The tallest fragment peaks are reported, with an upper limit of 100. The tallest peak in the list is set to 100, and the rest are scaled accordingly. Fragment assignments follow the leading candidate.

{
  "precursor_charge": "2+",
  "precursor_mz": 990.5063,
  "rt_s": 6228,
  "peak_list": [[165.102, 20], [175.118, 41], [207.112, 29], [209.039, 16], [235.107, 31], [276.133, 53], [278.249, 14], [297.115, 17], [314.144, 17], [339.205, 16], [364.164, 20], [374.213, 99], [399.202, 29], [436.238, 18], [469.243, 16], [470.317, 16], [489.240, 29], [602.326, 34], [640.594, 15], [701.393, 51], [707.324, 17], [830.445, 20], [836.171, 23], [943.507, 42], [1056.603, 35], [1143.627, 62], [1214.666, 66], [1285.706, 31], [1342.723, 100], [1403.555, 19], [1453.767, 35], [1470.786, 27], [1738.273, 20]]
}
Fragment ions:
| m/z | ion |
|---|---|
| 175.118 | y1 |
| 374.213 | y3 |
| 489.240 | y4 |
| 602.326 | y5 |
| 701.393 | y6 |
| 830.445 | y7 |
| 943.507 | y8 |
| 1056.603 | y9 |
| 1143.627 | y10 |
| 1214.666 | y11 |
| 1285.706 | y12 |
| 1342.723 | y13 |
| 1470.786 | y14 |
| 235.107 | b2 |
| 1453.767 | y14-NH3 |
| 364.164 | b3-H2O |
| 207.112 | a2 |
| 276.133 | int FQ |
| 314.144 | int QQG |
Peptide call: FSFQQGAASLLEVLDAQR
Posterior probability: 99%
Matched intensity: 76%; Cleavages seen: 14 of 17; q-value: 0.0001; Protein: Putative Heavy metal efflux system, outer membrane lipoprotein (NITMOv2_2614, A0A0K2GEK0); Protein positions: 377-394

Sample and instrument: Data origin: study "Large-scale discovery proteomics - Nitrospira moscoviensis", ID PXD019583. The sample analysed here came from Nitrospira moscoviensis. The protease here was trypsin. The instrument was Q Exactive.